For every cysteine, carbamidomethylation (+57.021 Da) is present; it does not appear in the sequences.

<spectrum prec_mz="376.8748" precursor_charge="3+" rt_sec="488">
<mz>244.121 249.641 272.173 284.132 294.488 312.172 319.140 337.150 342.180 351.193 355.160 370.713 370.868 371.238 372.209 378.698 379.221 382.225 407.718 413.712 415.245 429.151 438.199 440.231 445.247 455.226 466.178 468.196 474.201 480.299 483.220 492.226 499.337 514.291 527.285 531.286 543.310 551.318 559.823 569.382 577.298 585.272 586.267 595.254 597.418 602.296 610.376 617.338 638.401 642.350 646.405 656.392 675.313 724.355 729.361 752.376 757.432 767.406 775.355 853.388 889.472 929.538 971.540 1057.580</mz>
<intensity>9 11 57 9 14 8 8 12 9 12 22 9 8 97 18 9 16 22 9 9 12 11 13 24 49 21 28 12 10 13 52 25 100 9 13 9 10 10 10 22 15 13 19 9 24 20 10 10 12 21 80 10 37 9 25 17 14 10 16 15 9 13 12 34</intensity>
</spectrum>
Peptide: (-18.01)-EKDQFKVPR
Estimated confidence: favoured
Observed mass: 1127.603 Da
Explained peaks:
  272.17 y2
  371.24 y3
  499.34 y4
  646.41 y5
  889.47 y7
  445.25 y7(2+)
  355.16 b3
  483.22 b4
  757.43 y6-NH3
  379.22 y6-NH3(2+)
  337.15 b3-H2O
  455.23 a4
  370.87 precursor-H2O(3+)

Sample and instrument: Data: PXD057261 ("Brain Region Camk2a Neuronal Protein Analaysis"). The origin of the sample is Mus musculus. The digesting enzyme was trypsin. The measurements were made on timsTOF Pro.